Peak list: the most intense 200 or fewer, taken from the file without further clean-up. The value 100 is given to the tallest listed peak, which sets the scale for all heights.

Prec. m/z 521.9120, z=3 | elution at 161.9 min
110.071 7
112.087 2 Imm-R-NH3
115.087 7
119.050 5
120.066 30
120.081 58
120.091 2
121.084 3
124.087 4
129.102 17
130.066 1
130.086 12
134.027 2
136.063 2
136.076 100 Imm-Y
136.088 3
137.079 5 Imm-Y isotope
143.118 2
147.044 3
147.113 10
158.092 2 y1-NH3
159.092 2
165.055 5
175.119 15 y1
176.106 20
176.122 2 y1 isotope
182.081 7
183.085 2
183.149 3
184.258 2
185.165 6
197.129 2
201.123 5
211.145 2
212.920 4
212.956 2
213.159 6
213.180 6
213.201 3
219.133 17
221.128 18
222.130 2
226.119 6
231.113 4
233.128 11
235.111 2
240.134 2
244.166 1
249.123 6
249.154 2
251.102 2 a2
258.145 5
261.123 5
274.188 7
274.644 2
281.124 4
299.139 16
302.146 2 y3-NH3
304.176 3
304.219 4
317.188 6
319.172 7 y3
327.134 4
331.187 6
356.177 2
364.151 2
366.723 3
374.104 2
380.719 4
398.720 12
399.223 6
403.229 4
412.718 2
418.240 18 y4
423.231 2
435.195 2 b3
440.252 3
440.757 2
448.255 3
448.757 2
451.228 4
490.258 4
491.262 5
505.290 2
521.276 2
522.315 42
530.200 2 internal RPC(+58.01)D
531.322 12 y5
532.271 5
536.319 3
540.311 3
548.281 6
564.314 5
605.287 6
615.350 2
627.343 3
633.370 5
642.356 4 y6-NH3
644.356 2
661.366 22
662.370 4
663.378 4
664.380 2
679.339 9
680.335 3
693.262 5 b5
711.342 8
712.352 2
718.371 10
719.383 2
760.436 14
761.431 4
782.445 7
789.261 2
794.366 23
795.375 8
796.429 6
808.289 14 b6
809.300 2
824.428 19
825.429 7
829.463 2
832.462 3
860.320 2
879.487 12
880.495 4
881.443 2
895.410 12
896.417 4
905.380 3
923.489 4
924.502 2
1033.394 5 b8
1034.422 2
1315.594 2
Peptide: DYRPC(+58.01)DPQLVSGR
Reliability: 99%
Other contenders: nothing close
Modified residues: carboxymethylation on C5
Monoisotopic mass: 1562.7147 Da
Precursor mass error: -0.4 ppm
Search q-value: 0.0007
Protein: Spectrin beta chain (SPTBN2, A0A8I3WMR6)
Protein's organism: Callithrix jacchus
Precursor neutral mass: 1562.714 Da
Further peaks fit a co-eluting peptide: FTDFEEVR (2+), giving b2 249.123, y2 274.188, b3 364.151, y3 403.229, y4 532.271, y5 679.339, y6 794.366, y7 895.410

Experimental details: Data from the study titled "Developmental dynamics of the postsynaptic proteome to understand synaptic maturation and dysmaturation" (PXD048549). Species listed for the study: Callithrix jacchus and Mus musculus. Conditions of this sample: health: normal; time: adult; extract: postsynaptic density fraction. Cleavage enzyme: trypsin. Mass spectrometer Q Exactive HF-X, fragmentation HCD.